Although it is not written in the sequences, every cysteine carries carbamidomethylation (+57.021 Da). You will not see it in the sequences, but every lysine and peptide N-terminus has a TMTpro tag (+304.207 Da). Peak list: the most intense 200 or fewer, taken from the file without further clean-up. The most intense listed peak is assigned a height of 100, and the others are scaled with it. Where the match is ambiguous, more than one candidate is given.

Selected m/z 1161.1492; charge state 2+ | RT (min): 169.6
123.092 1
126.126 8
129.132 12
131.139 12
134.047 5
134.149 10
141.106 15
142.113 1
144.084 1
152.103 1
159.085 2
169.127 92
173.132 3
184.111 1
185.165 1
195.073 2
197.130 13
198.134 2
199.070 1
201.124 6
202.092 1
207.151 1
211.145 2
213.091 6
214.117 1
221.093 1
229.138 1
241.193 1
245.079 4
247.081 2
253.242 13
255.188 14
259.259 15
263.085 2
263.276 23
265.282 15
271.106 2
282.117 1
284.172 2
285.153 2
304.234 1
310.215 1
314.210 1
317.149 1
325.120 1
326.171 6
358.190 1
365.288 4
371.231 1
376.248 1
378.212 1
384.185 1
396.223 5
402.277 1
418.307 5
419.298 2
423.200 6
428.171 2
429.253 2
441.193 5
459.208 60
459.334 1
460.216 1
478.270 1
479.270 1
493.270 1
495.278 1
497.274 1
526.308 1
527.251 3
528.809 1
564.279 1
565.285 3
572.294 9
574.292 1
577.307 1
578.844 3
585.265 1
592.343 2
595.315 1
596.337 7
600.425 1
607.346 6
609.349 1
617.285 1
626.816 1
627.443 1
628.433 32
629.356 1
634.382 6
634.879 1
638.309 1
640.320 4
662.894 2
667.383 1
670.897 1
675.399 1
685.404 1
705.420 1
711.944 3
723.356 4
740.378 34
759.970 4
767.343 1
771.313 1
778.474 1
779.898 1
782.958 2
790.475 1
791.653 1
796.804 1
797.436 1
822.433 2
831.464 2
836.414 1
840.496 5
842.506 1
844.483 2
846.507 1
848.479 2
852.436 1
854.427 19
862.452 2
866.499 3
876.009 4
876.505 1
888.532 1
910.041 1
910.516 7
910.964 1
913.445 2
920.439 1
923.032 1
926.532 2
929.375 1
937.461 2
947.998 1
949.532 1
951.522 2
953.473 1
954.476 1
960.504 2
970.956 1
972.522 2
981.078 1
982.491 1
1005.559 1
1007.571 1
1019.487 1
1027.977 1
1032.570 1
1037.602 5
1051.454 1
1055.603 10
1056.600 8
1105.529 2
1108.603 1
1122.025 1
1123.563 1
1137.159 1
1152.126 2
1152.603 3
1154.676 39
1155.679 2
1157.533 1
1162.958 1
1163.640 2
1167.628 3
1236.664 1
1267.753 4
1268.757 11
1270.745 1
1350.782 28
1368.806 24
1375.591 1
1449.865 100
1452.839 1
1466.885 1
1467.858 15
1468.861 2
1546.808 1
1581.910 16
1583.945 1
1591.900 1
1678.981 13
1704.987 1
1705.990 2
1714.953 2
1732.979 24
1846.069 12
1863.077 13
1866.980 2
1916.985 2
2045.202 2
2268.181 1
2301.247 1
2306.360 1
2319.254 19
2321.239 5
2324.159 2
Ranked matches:
- LPIPDSQVLTVNPALPVED	confident, 99%
PTMs: only the fixed ones
Elemental formula: C99[13C]7H174N22[15N]2O33
Precursor mass error: -0.5 ppm
Share of listed intensity explained: 56%
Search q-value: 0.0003
Termini: one end was not made by the enzyme
Fragment ions: 126.126 reporter ion, 129.132 reporter ion, 131.139 reporter ion, 134.149 reporter ion, 197.130 PV internal, 198.134 PV internal iso1, 201.124 TV internal, 211.145 PI internal, 214.117 VN internal, 245.079 y2-H2O, 263.085 y2, 326.171 IPD internal, 396.223 NPAL internal, 441.193 y4-H2O, 459.208 y4, 460.216 y4 iso1, 572.294 y5, 607.346 PALPVE internal, 628.433 b3, 638.309 PIPDSQ internal, 740.378 y7, 836.414 y8-H2O, 854.427 y8, 953.473 y9, 954.476 y9 iso1, 1037.602 b7-H2O, 1055.603 b7, 1056.600 b7 iso1, 1152.126 precursor-H2O 2+, 1154.676 b8, 1155.679 b8 iso1, 1167.628 y11, 1267.753 b9, 1350.782 b10-H2O, 1368.806 b10, 1449.865 b11-H2O, 1467.858 b11, 1468.861 b11 iso1, 1581.910 b12, 1678.981 b13, 1732.979 b14-NH3, 1846.069 b15-NH3, 1863.077 b15

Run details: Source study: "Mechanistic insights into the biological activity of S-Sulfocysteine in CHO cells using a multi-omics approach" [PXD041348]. Source species: Cricetulus griseus. Sample details: run type: fraction series; strain: CHO-K1 GS; material: cells; extract: tryptic peptides, high pH reversed-phase fraction; fraction: fraction 3. Protein digestion was performed with trypsin. These spectra were measured on timsTOF Pro.